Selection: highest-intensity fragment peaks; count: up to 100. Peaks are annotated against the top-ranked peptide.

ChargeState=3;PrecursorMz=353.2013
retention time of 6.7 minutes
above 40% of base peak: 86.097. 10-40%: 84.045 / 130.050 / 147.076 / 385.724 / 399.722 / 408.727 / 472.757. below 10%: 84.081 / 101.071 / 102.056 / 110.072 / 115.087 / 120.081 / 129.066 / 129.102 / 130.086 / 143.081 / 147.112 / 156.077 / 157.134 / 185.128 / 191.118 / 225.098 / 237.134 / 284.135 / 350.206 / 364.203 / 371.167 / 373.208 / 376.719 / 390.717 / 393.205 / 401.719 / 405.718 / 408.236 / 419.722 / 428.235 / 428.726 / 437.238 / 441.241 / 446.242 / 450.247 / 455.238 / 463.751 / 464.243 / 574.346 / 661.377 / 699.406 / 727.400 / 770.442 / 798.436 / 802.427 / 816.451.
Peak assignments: y1 +Q 147.076, y2 +H 284.135, y3 +S 371.167, y6 +FRK 802.427, y6(2+) 401.719, y7(2+) +A 437.238, y8(2+) +A 472.757, b2 +IA 185.128, y1-18 129.066, y1-17 130.050, y6-17(2+) 393.205, y7-18(2+) 428.235, y7-17(2+) 428.726, y8-18(2+) 463.751, y8-17(2+) 464.243, a2 157.134, int AA-28 115.087, int AA 143.081, int SH 225.098, immonium Q-17 84.045, immonium K-17 84.081, immonium L/I 86.097, immonium Q 101.071, immonium H 110.072, immonium F 120.081
Sequences that fit:
* IAAFRKSHQ - 0.99
Chemical formula: C47H76N16O12; Calculated mass: 1056.5829 Da; Mass error: -0.7 ppm; Explained intensity: 72%; Cleavages seen: 6 of 8; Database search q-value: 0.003; Source protein: Uncharacterized protein (HERILL_LOCUS14391, A0A7R8Z055); Residues: 112-120; Organism: Hermetia illucens; Precursor neutral mass: 1056.582 Da; Residues whose order the peaks leave open: F4-K6

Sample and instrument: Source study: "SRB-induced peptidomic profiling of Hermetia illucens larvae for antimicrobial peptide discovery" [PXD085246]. Biological source: Hermetia illucens. Sample conditions: material: whole larvae; time: fifth-instar larvae, 24 h after challenge; treatment: untreated control; extract: 8 M urea lysate, ultrafiltration filtrate (peptides). No protease was added before measurement. Mass spectrometer Q Exactive HF-X, fragmentation HCD.